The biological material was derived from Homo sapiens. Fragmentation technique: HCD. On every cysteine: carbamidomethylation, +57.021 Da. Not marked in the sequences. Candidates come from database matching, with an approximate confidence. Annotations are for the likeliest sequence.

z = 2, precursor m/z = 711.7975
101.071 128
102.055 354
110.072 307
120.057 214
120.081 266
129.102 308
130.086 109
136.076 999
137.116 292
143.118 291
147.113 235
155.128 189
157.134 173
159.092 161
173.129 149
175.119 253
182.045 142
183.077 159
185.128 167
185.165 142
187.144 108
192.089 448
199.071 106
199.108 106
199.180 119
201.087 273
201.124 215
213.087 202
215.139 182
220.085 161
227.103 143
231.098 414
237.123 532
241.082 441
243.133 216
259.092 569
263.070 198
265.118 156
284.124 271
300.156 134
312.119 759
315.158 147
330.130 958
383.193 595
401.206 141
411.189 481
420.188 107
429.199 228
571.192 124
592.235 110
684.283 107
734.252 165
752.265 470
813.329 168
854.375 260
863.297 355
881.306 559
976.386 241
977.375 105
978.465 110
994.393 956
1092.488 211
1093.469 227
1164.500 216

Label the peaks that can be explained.
102.055 → a1
110.072 → H immonium
136.076 → Y immonium
183.077 → internal-EA-H2O
201.087 → internal-EA
215.139 → internal-LE-CO
231.098 → a2
241.082 → b2-H2O
243.133 → internal-LE
259.092 → b2
265.118 → y2-H2O
300.156 → internal-EAV
312.119 → b3-H2O
330.130 → b3
401.206 → a4
411.189 → b4-H2O
420.188 → y3
429.199 → b4
592.235 → y5
734.252 → y6-H2O
752.265 → y6
863.297 → y7-H2O
881.306 → y7
976.386 → y8-H2O
994.393 → y8
1093.469 → y9
1164.500 → y10

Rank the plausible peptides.
#1 EEAVLECDGHTY, 99%

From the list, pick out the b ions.
b2, b3 and b4.